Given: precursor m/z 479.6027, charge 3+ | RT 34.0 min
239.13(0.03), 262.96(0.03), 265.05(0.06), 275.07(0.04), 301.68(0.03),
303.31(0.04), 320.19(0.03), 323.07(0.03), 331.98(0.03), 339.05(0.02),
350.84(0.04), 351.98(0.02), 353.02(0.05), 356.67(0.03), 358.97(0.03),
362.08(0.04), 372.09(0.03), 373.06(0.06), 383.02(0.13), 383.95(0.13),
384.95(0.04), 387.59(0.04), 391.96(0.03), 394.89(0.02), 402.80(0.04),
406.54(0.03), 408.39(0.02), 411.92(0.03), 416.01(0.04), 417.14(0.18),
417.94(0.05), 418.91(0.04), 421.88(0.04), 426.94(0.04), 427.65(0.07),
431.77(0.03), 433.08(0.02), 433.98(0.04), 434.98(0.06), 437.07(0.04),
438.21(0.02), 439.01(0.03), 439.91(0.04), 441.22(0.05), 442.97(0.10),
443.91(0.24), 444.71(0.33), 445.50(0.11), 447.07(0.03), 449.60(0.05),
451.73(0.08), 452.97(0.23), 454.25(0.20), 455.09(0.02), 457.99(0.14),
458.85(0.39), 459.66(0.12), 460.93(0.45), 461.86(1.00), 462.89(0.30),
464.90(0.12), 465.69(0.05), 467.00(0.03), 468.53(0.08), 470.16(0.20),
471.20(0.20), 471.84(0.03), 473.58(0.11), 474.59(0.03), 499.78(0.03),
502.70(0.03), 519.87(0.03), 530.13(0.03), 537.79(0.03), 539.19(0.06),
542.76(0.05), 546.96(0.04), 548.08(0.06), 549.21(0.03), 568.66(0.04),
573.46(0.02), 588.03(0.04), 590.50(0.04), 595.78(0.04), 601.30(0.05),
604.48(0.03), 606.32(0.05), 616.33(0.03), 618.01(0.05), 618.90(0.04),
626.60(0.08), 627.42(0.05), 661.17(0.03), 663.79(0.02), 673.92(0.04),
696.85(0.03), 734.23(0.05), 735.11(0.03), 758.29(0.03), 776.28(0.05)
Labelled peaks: 460.93 y4+; 473.58 prec-H2O+++
Proposed sequence: (+57.02)-KAVIFC(+57.02)LSADKK (fair, 75%) / K(+57.02)AVIFC(+57.02)LSADKK (speculative, 10%) / something unlisted (speculative, 15%)
The site of the modification is ambiguous.
Neutral mass: 1435.786 Da

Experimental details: Protease: trypsin. Peptides were fragmented with CID. MS2 resolution: low (0.5 m/z tolerance).